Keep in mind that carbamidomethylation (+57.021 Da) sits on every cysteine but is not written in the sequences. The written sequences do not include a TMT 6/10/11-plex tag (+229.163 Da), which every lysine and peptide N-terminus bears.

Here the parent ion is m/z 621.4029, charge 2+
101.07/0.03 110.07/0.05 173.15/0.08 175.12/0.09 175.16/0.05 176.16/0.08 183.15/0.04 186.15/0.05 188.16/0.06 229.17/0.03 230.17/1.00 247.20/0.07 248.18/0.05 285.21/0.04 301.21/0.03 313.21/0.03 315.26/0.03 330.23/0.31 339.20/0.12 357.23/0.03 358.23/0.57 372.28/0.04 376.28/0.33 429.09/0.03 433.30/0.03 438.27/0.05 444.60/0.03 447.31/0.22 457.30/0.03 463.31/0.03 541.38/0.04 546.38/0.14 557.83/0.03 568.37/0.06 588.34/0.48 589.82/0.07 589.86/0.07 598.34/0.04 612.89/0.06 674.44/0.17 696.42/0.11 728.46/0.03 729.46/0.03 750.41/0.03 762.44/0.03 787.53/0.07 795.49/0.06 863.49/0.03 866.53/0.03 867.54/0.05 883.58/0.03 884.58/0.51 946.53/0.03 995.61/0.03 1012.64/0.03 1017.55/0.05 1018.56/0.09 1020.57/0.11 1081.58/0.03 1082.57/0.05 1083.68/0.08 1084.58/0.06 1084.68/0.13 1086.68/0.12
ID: QPLQVAK
Probability correct: 99%
Close rivals: none in contention
Modified residues: only the fixed ones | Chemical formula: C51[13C]8H102N12[15N]2O14 | Bonds covered: 6 of 6 | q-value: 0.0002 | Residues whose order the peaks leave open: none
Peak identities:
ion	m/z
whole tag	230.17
b1	358.23
y6	884.58
y1	376.28
a1	330.23
y2	447.31
y4	674.44
y3	546.38
int(PLQ)	339.20
b4	696.42
y5	787.53
prec-17(2+)	612.89
b3	568.37
b5	795.49
int(PLQV)	438.27
b6	866.53
imm Q	101.07

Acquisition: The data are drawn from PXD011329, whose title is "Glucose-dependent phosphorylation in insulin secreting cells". Sample from Rattus norvegicus. Recorded for this sample: strain: INS-1E; material: cell lysate; medium: Krebs-Ringer bicarbonate HEPES buffer; multiplexed conditions: high glucose 16.7 mM and low glucose 2.5 mM at 5, 30 and 60 min. Proteolysis was carried out with trypsin. Measured on LTQ Orbitrap Elite.